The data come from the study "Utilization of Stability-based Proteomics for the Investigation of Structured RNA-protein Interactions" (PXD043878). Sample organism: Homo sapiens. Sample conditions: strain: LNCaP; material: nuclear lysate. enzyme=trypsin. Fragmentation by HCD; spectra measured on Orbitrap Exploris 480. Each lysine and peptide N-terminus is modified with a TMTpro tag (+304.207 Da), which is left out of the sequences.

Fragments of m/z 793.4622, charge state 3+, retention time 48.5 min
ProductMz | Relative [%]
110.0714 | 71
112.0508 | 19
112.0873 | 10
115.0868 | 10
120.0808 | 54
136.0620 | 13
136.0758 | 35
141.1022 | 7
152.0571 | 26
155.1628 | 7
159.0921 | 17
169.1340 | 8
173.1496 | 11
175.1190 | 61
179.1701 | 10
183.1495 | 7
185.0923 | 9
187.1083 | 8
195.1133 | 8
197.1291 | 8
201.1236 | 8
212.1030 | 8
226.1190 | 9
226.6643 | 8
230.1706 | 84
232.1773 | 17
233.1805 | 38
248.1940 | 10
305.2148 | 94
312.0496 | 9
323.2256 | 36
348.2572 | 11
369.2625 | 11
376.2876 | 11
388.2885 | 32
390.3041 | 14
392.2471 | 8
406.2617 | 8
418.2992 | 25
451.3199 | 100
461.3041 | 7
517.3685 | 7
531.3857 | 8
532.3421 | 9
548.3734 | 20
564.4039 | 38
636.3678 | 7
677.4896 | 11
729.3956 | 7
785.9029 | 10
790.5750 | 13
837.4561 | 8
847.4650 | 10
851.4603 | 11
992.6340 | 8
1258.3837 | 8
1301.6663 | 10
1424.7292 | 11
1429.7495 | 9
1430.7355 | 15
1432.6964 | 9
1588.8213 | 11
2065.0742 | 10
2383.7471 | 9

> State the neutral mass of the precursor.
2377.365 Da. Working: subtract the proton mass 1.00728 from the m/z, then multiply by 3.

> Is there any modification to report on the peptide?
Negative.

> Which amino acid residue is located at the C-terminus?
K = lysine.

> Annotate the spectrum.
451.3199: y1
564.4039: y2
677.4896: y3
790.5750: y4
992.6340: y6
369.2625: b1^2+
636.3678: b6^2+
1588.8213: b9
851.4603: b10^2+
785.9029: b9-18^2+
120.0808: immonium F
305.2148: tag ion

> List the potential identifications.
{"KSFQGDDSDLLLK": "99%"}

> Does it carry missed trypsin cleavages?
1, after K1.

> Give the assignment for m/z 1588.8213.
What appears at m/z 1588.8213 is b9, namely the first 9 residues (KSFQGDDSD), charge 1+.

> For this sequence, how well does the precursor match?
The calculated value is m/z 793.4631, and the resulting error is -1.1 ppm.